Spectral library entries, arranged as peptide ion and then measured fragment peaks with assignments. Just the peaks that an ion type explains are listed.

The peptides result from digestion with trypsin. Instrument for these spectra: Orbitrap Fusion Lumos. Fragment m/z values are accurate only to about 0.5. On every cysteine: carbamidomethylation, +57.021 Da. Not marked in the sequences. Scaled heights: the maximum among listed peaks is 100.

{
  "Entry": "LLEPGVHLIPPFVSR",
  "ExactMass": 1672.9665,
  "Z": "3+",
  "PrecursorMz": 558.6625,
  "moz": [199.22, 227.25, 351.91, 356.28, 533.55, 605.39, 611.60, 648.40, 660.19, 685.42, 702.47, 715.67, 724.68, 728.47, 746.43, 781.22, 815.55, 859.54, 928.62, 972.64, 1065.68],
  "relInt": [31, 20, 23, 8, 20, 14, 4, 6, 94, 4, 100, 88, 27, 16, 15, 23, 33, 10, 27, 6, 16],
  "annotation": ["a2", "b2", "y6 2+", "b3", "y9 2+", "y5", "y11 2+", "b12-H2O 2+", "y12 2+", "y6-NH3", "y6", "y13-H2O 2+", "y13 2+", "b7-H2O", "b7", "y14 2+", "y7", "b8", "y8", "b9", "y9"]
}
How sure: secure

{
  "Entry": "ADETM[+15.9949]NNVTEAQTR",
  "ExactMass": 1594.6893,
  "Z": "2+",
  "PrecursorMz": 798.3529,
  "moz": [404.26, 475.31, 546.24, 604.34, 678.25, 687.37, 705.38, 775.32, 789.50, 804.46, 891.46, 918.52, 1015.54, 1032.55, 1179.54],
  "relInt": [11, 28, 11, 32, 16, 11, 100, 10, 16, 39, 10, 34, 16, 70, 16],
  "annotation": ["y3", "y4", "b5-H2O", "y5", "b6", "y6-H2O", "y6", "b7-NH3", "precursor-H2O 2+", "y7", "b8", "y8", "y9-NH3", "y9", "y10"]
}
How sure: secure

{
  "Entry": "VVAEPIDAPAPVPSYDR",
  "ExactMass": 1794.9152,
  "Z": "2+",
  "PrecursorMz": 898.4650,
  "moz": [199.22, 270.18, 496.42, 637.34, 699.72, 833.47, 984.45, 1001.58, 1002.62, 1072.59, 1073.59, 1170.64, 1187.64, 1188.62, 1300.73, 1397.77],
  "relInt": [9, 11, 10, 21, 9, 24, 9, 100, 31, 53, 16, 9, 33, 12, 10, 21],
  "annotation": ["b2", "b3", "b5", "y5", "y13 2+", "y7", "y9-NH3", "y9", "y9 13C", "y10", "y10 13C", "y11-NH3", "y11", "y11 13C", "y12", "y13"]
}
How sure: secure

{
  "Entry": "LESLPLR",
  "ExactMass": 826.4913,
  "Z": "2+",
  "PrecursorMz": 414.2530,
  "moz": [175.16, 215.18, 243.12, 288.27, 312.19, 330.24, 368.24, 385.30, 498.33, 567.39, 585.43, 696.46, 714.45],
  "relInt": [4, 19, 10, 3, 3, 3, 9, 19, 10, 2, 100, 10, 39],
  "annotation": ["y1", "a2", "b2", "y2", "b3-H2O", "b3", "y3-NH3", "y3", "y4", "y5-H2O", "y5", "y6-H2O", "y6"]
}
How sure: secure

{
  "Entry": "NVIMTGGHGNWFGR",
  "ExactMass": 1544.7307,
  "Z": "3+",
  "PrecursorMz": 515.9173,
  "moz": [186.23, 214.26, 327.30, 379.33, 437.42, 465.92, 485.45, 494.47, 536.04, 545.01, 565.41, 601.53, 610.56, 658.08, 667.09, 679.38, 736.39, 873.45, 930.47, 987.52, 1088.51, 1219.61],
  "relInt": [42, 18, 7, 5, 17, 8, 6, 26, 14, 77, 6, 25, 89, 23, 100, 7, 36, 11, 8, 27, 47, 6],
  "annotation": ["a2", "b2", "b3", "y3", "y7 2+", "y8 2+", "y9-H2O 2+", "y9 2+", "y10-H2O 2+", "y10 2+", "y4", "y11-H2O 2+", "y11 2+", "b12 2+ or y12-H2O 2+", "y12 2+", "y5", "y6", "y7", "y8", "y9", "y10", "y11"]
}
How sure: secure